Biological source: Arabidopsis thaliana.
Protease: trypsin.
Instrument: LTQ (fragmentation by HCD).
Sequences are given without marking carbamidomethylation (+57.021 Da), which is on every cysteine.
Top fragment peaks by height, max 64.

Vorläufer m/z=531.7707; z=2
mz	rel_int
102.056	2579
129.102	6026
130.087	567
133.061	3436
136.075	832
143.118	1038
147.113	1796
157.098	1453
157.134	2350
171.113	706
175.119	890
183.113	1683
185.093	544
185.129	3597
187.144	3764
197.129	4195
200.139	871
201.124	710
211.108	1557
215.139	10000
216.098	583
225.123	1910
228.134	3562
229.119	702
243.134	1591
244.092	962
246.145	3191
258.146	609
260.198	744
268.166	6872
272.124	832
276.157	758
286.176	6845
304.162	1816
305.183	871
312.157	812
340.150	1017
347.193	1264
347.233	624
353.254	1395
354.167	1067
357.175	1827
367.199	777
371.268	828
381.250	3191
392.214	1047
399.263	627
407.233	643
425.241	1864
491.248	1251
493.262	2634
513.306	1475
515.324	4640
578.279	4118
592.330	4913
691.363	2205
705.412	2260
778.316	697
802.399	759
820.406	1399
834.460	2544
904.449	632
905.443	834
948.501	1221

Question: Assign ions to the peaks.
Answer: 147.113 y1 +K, 276.157 y2 +E, 491.248 y4 +SQ, 578.279 y5 +S, 691.363 y6 +L, 820.406 y7 +E, 243.134 b2 +EL, 129.102 y1-H2O, 130.087 y1-NH3, 258.146 y2-H2O, 802.399 y7-H2O, 225.123 b2-H2O, 354.167 b3-H2O, 102.056 a1, 215.139 a2

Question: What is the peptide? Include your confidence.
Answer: ELELSSQEK, 99%
Likely co-fragmented peptide: LNEIVTSGTK, 2+, precursor 531.29. Ions: 228.134 b2, 305.183 y3, 357.175 b3, 392.214 y4, 493.262 y5, 592.330 y6, 705.412 y7, 834.460 y8, 948.501 y9